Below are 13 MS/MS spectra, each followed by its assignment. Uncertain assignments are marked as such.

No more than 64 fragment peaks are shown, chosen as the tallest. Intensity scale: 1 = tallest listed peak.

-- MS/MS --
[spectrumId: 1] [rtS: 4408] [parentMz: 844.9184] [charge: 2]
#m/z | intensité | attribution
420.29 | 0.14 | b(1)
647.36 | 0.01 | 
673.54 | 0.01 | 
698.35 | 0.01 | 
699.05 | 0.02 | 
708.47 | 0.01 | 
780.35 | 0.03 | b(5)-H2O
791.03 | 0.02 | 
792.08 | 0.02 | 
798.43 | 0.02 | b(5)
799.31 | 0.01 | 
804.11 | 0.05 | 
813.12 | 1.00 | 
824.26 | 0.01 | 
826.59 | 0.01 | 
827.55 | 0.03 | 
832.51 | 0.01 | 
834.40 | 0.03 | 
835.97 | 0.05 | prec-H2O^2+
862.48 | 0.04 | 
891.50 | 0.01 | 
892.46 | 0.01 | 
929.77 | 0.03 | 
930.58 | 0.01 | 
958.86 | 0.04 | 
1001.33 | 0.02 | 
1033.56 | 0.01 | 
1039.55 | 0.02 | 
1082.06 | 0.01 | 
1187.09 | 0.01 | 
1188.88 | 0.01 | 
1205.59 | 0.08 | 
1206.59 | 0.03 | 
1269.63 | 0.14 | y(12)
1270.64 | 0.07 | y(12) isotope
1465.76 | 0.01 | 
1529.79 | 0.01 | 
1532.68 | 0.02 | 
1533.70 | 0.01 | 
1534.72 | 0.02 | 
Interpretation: [+304.2071]-N[+0.9840]GYGTPM[+15.9949]TSNAVR
Match probability: 45%
Measured neutral mass: 1687.822 Da

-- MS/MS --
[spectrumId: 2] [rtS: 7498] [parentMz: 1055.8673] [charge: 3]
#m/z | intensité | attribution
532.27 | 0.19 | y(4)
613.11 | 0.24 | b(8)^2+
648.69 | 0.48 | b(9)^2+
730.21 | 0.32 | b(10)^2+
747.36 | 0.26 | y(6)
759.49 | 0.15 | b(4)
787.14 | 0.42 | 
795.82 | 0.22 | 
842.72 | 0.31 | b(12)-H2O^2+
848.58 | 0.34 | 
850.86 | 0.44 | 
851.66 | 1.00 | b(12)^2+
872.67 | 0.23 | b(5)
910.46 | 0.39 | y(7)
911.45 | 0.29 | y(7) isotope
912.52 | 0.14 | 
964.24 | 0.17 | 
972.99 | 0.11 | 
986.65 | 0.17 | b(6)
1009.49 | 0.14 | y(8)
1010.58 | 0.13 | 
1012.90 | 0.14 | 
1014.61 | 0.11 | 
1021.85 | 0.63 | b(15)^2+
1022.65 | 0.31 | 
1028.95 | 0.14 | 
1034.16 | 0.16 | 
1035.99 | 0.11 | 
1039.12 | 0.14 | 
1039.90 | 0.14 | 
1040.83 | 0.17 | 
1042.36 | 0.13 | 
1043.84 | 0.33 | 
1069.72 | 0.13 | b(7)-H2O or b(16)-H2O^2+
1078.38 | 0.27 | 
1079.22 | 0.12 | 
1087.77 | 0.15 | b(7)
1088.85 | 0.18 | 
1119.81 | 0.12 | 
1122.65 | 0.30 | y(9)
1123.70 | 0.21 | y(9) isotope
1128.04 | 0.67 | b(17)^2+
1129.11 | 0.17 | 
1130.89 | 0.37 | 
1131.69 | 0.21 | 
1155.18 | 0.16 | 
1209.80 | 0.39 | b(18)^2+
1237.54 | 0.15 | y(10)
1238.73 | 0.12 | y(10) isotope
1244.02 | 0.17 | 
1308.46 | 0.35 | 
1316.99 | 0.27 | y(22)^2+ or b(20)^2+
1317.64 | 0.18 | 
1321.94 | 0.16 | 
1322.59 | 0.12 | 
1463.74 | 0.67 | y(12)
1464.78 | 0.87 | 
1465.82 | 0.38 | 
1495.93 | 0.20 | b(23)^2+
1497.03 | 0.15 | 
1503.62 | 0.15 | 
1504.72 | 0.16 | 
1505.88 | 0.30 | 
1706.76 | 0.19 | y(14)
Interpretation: [+304.2071]-NLNIINTHAYN[+0.9840]QPEDLVYSQPEMR via the M+1 peak
Match probability: 60%
Runners-up: [+304.2071]-NLNIINTHAYNQ[+0.9840]PEDLVYSQPEMR via the M+1 peak 25%
Measured neutral mass: 3164.580 Da (M+1 peak)

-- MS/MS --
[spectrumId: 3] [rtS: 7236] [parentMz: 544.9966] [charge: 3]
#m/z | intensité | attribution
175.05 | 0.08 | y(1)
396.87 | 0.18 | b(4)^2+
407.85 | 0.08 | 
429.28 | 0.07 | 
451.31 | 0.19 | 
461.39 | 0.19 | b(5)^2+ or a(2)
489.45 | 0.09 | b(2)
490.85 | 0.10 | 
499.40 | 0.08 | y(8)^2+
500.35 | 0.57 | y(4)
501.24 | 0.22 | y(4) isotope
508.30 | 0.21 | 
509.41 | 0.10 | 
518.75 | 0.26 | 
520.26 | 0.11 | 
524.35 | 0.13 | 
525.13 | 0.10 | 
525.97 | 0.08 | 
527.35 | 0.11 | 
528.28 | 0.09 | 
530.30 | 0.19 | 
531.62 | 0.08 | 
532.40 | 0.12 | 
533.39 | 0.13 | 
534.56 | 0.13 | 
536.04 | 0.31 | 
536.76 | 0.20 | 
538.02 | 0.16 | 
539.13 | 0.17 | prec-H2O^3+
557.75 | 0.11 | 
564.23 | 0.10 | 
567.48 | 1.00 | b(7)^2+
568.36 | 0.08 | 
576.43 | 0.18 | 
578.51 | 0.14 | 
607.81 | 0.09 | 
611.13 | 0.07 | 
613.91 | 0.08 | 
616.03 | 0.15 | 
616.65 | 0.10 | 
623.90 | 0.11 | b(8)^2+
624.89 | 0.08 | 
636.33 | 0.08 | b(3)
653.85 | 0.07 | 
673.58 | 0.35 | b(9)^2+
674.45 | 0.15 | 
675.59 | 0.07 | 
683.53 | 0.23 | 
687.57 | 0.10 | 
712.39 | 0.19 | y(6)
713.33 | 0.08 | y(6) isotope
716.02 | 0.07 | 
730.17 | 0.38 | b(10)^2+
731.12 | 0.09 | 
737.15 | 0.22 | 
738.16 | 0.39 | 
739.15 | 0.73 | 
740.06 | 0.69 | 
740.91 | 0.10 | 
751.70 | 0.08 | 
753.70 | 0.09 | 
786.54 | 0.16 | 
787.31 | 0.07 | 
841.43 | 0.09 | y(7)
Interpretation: [+304.2071]-ALFRQ[+0.9840]PDLVLR
Match probability: 98%
Modifications: a TMTpro tag on the N-terminus and deamidation on Q5
Measured neutral mass: 1631.968 Da
Order not shown by the fragments: A1-L2, P6-D7

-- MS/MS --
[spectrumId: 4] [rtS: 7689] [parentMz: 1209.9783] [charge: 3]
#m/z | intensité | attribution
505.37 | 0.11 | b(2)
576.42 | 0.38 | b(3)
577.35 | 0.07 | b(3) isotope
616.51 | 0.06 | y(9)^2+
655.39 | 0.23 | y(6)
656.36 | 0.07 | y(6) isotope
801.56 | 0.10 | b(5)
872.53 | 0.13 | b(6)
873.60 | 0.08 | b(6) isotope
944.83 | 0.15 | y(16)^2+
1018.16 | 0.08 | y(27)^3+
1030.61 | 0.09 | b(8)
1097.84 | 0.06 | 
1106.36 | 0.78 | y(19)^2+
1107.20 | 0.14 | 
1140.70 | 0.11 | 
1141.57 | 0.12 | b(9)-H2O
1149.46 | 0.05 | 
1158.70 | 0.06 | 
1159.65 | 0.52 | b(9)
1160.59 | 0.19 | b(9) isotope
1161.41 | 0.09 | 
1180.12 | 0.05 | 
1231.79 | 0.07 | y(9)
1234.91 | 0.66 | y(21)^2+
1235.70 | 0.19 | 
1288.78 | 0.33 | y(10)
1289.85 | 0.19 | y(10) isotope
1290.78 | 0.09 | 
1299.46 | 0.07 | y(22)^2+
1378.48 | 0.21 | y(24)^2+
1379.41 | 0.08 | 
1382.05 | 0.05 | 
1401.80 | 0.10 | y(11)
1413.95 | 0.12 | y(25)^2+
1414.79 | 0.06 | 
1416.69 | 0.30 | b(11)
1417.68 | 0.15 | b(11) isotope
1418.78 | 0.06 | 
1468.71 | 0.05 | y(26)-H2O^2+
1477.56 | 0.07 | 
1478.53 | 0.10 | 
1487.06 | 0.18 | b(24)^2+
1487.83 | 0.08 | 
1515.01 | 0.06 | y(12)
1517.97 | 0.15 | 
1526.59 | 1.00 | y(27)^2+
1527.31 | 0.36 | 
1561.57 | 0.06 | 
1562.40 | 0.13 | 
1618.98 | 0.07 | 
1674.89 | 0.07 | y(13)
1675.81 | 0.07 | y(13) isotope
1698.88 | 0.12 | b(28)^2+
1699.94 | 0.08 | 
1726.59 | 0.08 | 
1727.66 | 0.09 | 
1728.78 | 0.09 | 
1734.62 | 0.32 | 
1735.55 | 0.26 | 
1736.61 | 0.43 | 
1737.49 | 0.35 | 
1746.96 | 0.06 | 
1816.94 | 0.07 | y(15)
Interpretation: [+304.2071]-SLAPQAGTEPC[+57.0215]PPEAAAC[+57.0215]LLGGSK[+304.2071]PVNLGR via the M+1 peak
Match probability: 98%
Modifications: a TMTpro tag on the N-terminus, carbamidomethylation on C11, carbamidomethylation on C18 and a TMTpro tag on K24
Measured neutral mass: 3626.913 Da (M+1 peak)
Order not shown by the fragments: S1-L2, P4-Q5, G7-T8, P10-C11, P12-E14, G22-K24, P25-L28, G29-R30

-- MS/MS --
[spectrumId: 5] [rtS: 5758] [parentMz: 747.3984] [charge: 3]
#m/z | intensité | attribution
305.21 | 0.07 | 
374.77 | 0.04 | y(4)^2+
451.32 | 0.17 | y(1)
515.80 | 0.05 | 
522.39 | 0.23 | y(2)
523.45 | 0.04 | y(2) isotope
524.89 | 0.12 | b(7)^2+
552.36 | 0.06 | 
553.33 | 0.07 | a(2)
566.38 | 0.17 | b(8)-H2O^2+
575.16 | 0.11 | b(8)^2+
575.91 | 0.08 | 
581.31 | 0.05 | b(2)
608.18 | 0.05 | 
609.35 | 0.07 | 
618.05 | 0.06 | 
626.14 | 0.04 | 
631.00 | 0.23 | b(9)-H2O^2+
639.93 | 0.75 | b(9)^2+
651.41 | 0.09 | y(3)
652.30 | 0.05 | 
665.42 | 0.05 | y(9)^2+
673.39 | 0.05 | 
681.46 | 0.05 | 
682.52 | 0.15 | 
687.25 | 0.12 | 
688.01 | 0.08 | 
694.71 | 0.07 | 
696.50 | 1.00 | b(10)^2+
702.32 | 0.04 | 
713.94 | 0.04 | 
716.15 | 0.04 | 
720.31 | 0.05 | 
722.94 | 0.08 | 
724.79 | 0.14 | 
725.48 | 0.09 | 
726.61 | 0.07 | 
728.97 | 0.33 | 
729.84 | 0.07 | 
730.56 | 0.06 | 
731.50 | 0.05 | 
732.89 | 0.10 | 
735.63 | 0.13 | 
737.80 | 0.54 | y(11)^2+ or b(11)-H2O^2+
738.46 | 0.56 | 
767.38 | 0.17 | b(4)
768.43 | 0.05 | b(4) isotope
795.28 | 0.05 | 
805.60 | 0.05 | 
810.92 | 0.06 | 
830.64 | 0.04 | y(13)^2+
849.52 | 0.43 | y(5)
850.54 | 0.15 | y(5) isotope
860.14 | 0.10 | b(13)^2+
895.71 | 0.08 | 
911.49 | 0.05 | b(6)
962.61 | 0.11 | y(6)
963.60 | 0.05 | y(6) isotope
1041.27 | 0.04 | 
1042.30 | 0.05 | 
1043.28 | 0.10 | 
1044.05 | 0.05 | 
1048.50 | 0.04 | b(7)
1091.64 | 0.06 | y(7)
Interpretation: [+304.2071]-FEAN[+0.9840]GSHTEITPEAK[+304.2071]
Match probability: 98%
Modifications: a TMTpro tag on the N-terminus, deamidation on N4 and a TMTpro tag on K15
Measured neutral mass: 2239.173 Da
Order not shown by the fragments: F1-E2, A3-N4, G5-S6

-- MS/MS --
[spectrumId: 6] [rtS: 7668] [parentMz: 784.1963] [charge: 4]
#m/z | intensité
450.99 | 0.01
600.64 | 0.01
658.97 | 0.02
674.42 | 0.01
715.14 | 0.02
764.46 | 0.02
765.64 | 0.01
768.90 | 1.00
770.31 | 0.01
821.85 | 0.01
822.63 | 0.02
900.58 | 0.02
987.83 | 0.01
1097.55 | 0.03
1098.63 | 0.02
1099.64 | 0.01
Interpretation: [+304.2071]-QGALLLEQDGIIK[+304.2071]PWMGGEISLR via the M+1 peak
Match probability: 50%
Runners-up: [+304.2071]-QGALLLEQ[+0.9840]DGIIK[+304.2071]PWMGGEISLR 10%
Measured neutral mass: 3132.756 Da (M+1 peak)

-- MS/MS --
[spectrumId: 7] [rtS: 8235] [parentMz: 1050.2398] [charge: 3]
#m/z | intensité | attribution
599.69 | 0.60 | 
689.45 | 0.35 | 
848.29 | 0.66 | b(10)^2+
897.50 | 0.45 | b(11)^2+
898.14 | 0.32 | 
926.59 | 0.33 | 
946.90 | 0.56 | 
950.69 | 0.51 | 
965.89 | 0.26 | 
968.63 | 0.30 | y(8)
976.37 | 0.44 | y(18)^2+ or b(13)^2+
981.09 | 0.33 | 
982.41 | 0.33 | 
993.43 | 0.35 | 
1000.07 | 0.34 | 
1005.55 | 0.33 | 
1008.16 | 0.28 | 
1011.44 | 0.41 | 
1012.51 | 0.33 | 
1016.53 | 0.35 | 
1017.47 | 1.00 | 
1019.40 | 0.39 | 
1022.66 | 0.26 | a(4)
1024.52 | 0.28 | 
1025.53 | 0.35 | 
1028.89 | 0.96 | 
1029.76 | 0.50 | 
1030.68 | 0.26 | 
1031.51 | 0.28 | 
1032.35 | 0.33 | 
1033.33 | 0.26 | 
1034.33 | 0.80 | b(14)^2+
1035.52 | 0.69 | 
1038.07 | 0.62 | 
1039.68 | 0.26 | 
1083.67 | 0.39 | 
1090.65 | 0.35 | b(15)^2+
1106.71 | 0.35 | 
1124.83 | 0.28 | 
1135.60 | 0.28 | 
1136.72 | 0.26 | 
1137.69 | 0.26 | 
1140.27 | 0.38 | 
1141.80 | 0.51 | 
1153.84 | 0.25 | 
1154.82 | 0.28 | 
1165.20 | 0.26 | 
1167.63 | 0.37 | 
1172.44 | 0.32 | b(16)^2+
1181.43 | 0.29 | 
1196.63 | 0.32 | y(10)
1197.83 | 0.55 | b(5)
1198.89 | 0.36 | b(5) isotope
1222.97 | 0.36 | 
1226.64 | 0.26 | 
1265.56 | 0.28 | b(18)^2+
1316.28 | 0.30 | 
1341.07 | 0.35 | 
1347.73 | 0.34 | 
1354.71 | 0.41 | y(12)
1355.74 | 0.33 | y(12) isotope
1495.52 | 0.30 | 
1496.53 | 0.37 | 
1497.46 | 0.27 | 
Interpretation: [+304.2071]-K[+304.2071]LEAFPLGTEVGTDIYADDETVR via the M+1 peak
Match probability: 40%
Measured neutral mass: 3147.698 Da (M+1 peak)

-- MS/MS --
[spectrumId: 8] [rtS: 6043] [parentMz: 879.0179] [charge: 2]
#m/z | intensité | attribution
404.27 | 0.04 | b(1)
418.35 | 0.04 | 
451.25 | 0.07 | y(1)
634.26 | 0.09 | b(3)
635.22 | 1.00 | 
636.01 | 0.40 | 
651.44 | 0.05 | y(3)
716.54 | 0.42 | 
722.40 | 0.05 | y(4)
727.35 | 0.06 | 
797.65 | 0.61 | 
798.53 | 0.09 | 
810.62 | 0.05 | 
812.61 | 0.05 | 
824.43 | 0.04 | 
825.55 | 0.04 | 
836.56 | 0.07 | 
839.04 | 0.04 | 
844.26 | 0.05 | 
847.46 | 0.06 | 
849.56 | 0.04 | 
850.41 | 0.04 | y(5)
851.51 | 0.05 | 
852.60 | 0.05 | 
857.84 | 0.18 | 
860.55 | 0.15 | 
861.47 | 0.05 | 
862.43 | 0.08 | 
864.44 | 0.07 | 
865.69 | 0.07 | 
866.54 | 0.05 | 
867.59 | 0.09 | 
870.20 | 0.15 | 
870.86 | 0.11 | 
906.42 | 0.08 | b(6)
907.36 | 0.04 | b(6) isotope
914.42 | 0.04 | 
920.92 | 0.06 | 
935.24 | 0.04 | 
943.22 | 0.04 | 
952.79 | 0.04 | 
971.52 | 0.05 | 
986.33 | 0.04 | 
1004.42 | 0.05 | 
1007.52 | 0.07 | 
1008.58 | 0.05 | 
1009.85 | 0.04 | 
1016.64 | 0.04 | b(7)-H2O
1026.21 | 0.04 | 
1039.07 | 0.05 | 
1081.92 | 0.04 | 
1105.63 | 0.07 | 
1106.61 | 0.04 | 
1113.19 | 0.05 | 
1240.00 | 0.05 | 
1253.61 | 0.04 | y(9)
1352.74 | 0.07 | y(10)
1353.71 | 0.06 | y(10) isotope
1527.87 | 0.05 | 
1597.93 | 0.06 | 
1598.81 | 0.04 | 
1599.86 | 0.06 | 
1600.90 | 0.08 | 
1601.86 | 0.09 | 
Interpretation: [+304.2071]-VVMNSAQASIK[+304.2071] via the M+1 peak
Match probability: 85%
Modifications: a TMTpro tag on the N-terminus and a TMTpro tag on K11
Measured neutral mass: 1756.021 Da (M+1 peak)
Order not shown by the fragments: N4-A6, S9-I10

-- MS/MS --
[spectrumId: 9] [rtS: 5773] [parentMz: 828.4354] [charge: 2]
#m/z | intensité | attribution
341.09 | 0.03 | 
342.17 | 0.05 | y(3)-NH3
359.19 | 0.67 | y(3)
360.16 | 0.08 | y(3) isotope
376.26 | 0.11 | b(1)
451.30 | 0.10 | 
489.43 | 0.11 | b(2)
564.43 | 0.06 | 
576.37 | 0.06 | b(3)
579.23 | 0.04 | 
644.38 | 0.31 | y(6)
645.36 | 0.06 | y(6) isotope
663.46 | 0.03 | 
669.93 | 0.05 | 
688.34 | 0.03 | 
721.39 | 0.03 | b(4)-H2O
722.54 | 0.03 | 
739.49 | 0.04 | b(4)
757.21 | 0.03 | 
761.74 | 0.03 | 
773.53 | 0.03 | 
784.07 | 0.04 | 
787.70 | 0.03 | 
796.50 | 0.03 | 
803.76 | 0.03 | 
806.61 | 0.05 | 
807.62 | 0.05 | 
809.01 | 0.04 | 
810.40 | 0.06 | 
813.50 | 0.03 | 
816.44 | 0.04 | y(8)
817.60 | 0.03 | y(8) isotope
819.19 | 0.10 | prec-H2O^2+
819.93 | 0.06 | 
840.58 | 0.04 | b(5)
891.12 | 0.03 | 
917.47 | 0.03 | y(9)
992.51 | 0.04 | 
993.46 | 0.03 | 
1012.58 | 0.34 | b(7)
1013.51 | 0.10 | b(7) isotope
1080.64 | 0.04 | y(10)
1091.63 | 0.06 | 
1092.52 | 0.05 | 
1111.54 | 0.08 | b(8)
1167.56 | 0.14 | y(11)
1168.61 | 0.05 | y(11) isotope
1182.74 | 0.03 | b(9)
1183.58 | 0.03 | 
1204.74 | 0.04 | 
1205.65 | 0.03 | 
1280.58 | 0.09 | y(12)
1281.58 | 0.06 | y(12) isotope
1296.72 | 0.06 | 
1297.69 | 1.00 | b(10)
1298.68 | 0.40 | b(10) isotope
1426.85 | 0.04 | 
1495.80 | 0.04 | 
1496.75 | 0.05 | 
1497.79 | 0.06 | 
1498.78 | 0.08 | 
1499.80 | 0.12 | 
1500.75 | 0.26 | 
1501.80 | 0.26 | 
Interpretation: [+304.2071]-AISYTGDVADPSR
Match probability: 99%
Modifications: a TMTpro tag on the N-terminus
Measured neutral mass: 1654.856 Da
Order not shown by the fragments: G6-D7, P11-R13

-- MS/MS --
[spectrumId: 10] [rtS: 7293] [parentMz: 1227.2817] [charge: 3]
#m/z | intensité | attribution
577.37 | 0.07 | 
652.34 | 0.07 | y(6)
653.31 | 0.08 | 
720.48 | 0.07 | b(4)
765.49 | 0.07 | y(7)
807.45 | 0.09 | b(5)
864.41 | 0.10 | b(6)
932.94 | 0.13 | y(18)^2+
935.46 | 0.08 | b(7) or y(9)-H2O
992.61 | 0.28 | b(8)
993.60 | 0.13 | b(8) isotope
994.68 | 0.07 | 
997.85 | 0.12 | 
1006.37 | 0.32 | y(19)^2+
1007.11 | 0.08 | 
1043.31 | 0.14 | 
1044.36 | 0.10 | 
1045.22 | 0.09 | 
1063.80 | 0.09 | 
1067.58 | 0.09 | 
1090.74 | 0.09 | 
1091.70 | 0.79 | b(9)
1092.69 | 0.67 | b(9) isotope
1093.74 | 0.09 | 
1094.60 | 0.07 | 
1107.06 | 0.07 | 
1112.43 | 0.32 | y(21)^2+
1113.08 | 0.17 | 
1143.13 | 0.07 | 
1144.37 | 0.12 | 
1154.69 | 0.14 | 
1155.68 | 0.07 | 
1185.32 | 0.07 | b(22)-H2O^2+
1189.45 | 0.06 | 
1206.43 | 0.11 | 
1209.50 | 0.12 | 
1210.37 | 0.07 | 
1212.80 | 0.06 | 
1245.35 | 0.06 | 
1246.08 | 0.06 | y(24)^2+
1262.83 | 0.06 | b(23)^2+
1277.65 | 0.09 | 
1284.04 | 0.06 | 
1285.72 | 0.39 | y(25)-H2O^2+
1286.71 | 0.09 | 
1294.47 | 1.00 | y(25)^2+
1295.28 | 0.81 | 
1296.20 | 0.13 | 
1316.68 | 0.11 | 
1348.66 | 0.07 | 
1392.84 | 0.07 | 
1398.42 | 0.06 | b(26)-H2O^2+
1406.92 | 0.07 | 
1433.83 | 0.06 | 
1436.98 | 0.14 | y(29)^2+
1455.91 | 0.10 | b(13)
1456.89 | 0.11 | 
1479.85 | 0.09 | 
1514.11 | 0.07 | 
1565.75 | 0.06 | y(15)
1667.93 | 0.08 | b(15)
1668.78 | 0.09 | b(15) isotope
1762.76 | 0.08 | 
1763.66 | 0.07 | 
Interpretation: [+304.2071]-NTTVSGAGVPGPLPDFGLEESGHSN[+0.9840]STITTSSTR via the M+1 peak
Match probability: 75%
Runners-up: [+304.2071]-NTTVSGAGVPGPLPDFGLEESGHSNSTITTSSTR via the M+2 peak 15%
Measured neutral mass: 3678.823 Da (M+1 peak)

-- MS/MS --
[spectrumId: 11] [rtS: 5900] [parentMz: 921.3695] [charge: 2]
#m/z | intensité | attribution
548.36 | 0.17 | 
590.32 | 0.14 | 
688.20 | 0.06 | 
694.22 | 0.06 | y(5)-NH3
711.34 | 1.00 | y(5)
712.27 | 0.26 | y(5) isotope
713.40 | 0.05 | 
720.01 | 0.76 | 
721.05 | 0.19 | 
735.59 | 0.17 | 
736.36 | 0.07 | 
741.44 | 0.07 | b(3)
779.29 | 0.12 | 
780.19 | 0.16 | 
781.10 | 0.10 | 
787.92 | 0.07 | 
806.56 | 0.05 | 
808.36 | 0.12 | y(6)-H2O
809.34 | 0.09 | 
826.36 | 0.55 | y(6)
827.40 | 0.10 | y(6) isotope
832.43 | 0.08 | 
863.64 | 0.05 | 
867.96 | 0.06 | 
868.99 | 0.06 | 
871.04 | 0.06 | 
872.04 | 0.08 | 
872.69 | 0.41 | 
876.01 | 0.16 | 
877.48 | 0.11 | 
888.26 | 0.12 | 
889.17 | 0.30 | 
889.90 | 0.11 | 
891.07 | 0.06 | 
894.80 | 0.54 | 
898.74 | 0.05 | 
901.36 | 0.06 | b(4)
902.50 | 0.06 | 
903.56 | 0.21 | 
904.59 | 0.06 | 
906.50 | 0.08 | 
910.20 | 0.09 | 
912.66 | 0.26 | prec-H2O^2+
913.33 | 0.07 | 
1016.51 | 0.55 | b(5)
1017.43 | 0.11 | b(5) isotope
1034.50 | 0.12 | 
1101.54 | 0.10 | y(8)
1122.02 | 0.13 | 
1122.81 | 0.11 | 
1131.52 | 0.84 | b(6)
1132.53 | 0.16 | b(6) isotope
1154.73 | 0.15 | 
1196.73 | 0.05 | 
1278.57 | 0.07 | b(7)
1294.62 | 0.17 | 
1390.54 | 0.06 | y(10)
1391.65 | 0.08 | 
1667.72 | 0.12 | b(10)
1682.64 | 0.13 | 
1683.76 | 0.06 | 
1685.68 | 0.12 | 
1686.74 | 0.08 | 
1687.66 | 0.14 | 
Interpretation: [+304.2071]-FC[+57.0215]EC[+57.0215]DN[+0.9840]FNC[+57.0215]DR
Match probability: 99%
Modifications: a TMTpro tag on the N-terminus, carbamidomethylation on C2, carbamidomethylation on C4, deamidation on N6 and carbamidomethylation on C9
Measured neutral mass: 1840.724 Da
Order not shown by the fragments: C2-E3, N8-D10

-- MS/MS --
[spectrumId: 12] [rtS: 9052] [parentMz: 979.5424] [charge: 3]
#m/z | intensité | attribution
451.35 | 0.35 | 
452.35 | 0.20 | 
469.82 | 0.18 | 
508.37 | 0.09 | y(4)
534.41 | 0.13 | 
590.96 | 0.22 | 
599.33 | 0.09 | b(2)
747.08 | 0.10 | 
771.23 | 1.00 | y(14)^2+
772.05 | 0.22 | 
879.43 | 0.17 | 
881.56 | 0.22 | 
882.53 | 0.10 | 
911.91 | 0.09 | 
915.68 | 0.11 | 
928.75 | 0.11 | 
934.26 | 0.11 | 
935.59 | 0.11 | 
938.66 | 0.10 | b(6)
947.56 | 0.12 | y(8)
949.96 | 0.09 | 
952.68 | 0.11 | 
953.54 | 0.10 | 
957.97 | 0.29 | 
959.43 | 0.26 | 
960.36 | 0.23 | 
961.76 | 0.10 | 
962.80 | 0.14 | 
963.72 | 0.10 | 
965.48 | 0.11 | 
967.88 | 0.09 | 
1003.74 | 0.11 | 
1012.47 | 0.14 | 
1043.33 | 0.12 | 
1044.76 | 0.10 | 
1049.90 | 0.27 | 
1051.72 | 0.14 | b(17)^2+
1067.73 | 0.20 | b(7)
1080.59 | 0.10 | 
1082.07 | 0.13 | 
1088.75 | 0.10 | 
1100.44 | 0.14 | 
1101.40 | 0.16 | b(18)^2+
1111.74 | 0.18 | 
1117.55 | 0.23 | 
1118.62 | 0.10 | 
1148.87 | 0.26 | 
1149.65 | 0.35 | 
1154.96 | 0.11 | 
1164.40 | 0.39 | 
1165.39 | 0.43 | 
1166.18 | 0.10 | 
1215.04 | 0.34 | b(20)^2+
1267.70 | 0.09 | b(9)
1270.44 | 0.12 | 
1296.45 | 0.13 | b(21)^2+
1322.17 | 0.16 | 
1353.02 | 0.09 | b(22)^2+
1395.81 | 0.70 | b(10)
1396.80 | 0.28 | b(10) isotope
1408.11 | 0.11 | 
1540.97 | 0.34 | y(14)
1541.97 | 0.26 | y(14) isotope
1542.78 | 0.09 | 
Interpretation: [+304.2071]-FFGPNAEISQPPALSQLVNLYLGR via the M+1 peak
Match probability: 50%
Runners-up: [+304.2071]-FFGPNAEISQPPALSQ[+0.9840]LVNLYLGR 25%; [+304.2071]-FFGPNAEISQPPALSQLVN[+0.9840]LYLGR 10%; [+304.2071]-FFGPNAEISQ[+0.9840]PPALSQLVNLYLGR 5%
Measured neutral mass: 2935.605 Da (M+1 peak)

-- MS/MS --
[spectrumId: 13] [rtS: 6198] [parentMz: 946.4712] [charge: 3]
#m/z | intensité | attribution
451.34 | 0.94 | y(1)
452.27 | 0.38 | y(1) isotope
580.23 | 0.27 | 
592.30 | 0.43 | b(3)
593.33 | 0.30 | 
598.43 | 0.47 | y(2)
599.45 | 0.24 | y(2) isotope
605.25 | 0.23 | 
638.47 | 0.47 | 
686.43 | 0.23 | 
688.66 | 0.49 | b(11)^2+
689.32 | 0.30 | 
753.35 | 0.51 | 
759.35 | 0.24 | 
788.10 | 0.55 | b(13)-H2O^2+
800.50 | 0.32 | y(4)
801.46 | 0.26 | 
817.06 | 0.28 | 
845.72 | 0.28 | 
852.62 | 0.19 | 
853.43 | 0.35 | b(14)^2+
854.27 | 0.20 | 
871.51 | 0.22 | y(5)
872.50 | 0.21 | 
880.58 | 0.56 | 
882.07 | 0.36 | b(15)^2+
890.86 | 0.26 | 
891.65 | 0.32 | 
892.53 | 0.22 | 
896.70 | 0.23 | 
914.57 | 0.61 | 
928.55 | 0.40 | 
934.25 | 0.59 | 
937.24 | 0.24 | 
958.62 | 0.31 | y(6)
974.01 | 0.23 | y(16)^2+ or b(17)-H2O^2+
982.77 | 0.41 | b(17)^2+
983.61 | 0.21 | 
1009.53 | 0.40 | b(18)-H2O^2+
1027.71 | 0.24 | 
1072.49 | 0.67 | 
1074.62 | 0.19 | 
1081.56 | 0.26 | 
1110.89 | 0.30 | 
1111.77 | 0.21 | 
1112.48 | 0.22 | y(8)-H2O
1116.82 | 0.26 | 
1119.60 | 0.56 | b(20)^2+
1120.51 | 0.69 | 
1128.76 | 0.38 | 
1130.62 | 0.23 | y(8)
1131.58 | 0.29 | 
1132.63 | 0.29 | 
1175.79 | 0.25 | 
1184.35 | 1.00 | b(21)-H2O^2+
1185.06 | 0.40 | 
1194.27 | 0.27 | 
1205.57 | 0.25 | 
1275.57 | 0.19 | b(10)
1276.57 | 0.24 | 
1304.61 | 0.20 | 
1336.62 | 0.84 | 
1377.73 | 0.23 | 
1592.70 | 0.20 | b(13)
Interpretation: [+304.2071]-SEAPAEN[+0.9840]EAATSELGDSADSFK[+304.2071] via the M+2 peak
Match probability: 90%
Modifications: a TMTpro tag on the N-terminus, deamidation on N7 and a TMTpro tag on K22
Measured neutral mass: 2836.392 Da (M+2 peak)
Order not shown by the fragments: S1-A3, P4-A10, S12-E13, D19-S20

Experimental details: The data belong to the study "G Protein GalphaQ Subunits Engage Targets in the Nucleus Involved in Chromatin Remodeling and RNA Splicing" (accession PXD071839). The sample was taken from Homo sapiens. Sample conditions: strain: HEK293A; material: cells; extract: streptavidin pulldown of biotinylated proteins; multiplexed conditions: Galphaq(Q209L)-TurboID, Galphaq(wild type)-TurboID, TurboID-CaaX control. Peptides were produced with trypsin as the protease. Instrument = Orbitrap Fusion; fragmentation = CID. Expect fragment mass errors of up to 0.5 m/z.